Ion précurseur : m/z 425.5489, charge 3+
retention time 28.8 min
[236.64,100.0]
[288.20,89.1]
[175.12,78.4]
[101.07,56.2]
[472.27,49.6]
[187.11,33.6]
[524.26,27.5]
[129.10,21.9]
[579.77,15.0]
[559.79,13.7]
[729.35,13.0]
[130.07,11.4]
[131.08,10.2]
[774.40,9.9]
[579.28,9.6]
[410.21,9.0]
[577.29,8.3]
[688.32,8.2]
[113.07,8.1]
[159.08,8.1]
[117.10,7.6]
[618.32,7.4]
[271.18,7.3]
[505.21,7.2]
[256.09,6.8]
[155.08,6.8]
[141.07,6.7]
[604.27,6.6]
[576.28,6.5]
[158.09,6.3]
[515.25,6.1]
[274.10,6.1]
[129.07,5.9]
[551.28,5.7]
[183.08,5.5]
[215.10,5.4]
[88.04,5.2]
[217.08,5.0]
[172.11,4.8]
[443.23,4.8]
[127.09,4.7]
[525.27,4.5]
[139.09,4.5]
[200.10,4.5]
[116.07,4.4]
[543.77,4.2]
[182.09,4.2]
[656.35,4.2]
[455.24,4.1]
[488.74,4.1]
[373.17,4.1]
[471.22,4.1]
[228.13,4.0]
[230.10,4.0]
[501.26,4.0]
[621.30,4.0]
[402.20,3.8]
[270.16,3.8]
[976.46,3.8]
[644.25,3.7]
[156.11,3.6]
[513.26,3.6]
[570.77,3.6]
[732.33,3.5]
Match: KWWSSGVGDPR
Reliability: 0.35
Other contenders: something else (0.65)
Measured neutral mass: 1273.625 Da
Labelled peaks: 88.04 [D immonium], 158.09 [b2²⁺], 175.12 [y1], 501.26 [b3], 732.33 [b6]

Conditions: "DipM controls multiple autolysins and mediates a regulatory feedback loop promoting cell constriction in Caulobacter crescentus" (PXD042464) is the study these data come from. Sample origin: Caulobacter vibrioides. Digestion protease: trypsin. The spectra come from Q Exactive Plus, and fragmentation was by HCD.